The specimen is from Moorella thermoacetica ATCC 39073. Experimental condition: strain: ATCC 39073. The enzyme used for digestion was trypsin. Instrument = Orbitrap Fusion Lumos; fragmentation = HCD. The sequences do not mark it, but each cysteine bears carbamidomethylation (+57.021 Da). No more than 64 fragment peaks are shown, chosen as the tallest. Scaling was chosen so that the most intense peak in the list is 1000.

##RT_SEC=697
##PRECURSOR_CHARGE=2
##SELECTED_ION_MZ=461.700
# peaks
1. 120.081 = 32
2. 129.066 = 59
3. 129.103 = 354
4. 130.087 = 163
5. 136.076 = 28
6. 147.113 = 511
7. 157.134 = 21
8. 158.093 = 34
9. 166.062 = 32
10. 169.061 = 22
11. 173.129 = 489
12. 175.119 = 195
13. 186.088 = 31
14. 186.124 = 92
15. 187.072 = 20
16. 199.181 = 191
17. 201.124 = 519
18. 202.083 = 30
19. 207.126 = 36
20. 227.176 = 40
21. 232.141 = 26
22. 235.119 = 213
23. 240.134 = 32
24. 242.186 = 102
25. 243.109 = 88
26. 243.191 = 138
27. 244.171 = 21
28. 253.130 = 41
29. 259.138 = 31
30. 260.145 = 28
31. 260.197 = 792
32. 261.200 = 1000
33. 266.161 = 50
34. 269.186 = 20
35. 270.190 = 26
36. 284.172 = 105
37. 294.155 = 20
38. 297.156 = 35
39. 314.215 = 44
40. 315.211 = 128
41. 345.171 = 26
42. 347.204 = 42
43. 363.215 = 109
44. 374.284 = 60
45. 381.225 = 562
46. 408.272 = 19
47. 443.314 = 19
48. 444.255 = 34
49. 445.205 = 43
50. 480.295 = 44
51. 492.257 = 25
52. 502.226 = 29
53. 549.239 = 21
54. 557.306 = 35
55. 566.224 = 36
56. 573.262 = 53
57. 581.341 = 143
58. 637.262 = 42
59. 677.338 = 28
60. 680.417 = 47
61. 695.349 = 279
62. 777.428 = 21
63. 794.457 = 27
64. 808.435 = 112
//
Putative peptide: EGVADEM[Oxidation]R (highly likely)
Modifications: oxidation on M7
Chemical formula: C35H59N11O16S
Calculated monoisotopic mass: 921.3862 Da
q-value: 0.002
Precursor neutral mass: 921.385 Da
Peak annotations: 175.119 y1, 566.224 y4, 637.262 y5, 187.072 b2, 158.093 y1-17, 502.226 y4-64, 573.262 y5-64, 169.061 b2-18
Further peaks fit a co-eluting peptide: GANVTVPHK/2 at m/z 461.76, with 129.066 b2, 147.113 y1, 243.109 b3, 284.172 y2, 381.225 y3, 480.295 y4, 581.341 y5, 794.457 y7